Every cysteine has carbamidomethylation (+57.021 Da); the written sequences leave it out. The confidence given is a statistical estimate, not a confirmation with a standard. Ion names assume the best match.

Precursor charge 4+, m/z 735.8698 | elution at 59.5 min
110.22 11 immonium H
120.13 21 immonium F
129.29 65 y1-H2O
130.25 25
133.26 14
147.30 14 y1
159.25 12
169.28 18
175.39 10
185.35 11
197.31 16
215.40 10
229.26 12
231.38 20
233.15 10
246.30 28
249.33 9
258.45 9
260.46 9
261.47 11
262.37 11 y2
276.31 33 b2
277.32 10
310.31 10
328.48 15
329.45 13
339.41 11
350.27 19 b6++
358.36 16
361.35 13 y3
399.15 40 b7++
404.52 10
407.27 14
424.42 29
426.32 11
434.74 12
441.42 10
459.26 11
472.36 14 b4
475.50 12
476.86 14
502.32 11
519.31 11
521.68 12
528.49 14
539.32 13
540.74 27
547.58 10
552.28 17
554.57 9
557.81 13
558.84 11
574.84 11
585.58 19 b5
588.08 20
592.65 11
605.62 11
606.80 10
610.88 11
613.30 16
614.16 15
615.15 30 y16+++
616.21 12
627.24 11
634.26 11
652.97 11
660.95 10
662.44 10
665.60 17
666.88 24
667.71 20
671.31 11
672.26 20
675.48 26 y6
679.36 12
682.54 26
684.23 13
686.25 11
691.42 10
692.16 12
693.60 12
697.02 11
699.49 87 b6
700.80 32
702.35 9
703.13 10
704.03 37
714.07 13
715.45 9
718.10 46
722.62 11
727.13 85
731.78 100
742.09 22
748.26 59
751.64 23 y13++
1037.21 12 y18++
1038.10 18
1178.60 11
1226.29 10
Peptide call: KFPVLNPATEEVICHVEEGDKADVDK selected as M+1 (85%)
Monoisotopic mass: 2938.4382 Da | Explained intensity: 24% | Residues the ladder does not order: K1-F2, P3-V4, T9-E10, E11-I13, C14-D20, K21-D23

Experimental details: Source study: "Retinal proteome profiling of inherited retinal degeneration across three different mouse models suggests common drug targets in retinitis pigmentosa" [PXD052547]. The material is from Mus musculus. Experimental condition: material: retina; genotype: RhoP23H/WT heterozygous; health: retinitis pigmentosa model (autosomal dominant). For digestion, trypsin was used. The mass spectrometer used was Orbitrap Fusion Lumos, with HCD as the fragmentation method. Fragment m/z values are accurate only to about 0.5.